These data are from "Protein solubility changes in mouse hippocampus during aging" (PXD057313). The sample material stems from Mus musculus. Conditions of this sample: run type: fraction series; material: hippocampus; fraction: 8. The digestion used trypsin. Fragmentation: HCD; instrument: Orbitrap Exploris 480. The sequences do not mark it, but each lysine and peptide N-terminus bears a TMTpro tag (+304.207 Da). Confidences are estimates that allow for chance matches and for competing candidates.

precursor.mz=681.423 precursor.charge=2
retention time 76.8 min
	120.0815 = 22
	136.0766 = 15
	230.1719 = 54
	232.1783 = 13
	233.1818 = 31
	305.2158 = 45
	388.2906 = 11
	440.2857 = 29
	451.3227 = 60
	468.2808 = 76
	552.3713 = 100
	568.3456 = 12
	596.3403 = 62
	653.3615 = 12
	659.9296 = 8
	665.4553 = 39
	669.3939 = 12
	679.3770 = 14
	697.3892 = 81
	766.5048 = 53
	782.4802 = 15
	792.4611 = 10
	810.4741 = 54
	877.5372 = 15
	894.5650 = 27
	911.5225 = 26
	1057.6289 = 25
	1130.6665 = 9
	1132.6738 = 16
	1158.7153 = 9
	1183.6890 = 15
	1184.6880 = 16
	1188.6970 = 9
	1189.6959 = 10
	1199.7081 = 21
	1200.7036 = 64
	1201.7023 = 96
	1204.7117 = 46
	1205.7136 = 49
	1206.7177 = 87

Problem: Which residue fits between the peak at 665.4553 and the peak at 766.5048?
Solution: Gap: 101.0495 | Match: threonine (T) | Residue mass: 101.0477

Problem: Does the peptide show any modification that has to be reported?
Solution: No, none to report.

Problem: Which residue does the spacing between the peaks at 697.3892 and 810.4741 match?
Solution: That is a gap of 113.0849, so it matches leucine or isoleucine (L/I) (residue mass 113.0841).

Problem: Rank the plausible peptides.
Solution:
* SGFTITK [0.90]

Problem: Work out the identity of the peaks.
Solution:
  120.0815 imm F
  305.2158 intact tag
  451.3227 y1+
  552.3713 y2+
  568.3456 a3+
  596.3403 b3+
  665.4553 y3+
  669.3939 a4+
  679.3770 b4-H2O+
  697.3892 b4+
  766.5048 y4+
  782.4802 a5+
  792.4611 b5-H2O+
  810.4741 b5+
  911.5225 b6+

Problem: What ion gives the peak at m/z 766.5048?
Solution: The signal at m/z 766.5048 is annotated y4+: the last 4 residues (TITK), charge 1+.

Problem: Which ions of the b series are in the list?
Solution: b3, b4, b5 and b6.

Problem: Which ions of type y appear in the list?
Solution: y1, y2, y3 and y4.